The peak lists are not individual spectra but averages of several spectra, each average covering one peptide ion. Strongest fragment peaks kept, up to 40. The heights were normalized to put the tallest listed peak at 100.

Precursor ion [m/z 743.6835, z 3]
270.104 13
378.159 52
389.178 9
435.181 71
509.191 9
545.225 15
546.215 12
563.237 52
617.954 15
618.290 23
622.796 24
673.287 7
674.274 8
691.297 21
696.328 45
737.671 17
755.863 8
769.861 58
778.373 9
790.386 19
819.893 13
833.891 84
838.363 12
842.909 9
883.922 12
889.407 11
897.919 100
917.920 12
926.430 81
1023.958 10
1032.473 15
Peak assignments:
- 378.16: y3+ +PDF
- 435.18: y4+ +G
- 563.24: y5+ +Q
- 691.30: y6+ +Q
- 838.36: y7+ +F
- 790.39: b8+
- 622.80: b12++
- 696.33: b13++ +F
- 769.86: b14++ +F
- 833.89: b15++ +Q
- 897.92: b16++ +Q
- 926.43: b17++ +G
- 1032.47: b19++ +PD
- 545.23: y5-H2O+
- 546.22: y5-NH3+
- 673.29: y6-H2O+
- 674.27: y6-NH3+
- 889.41: b16-NH3++
- 917.92: b17-NH3++
- 1023.96: b19-NH3++
- 737.67: p-H2O+++
- 270.10: internal-GPD
Top candidate: RPPGGSTHPDLEFFQQGPDF
Confidence: probable, 90%
Matched intensity: 87%

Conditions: The material is from Zea mays. MS2 fragmentation method: CID.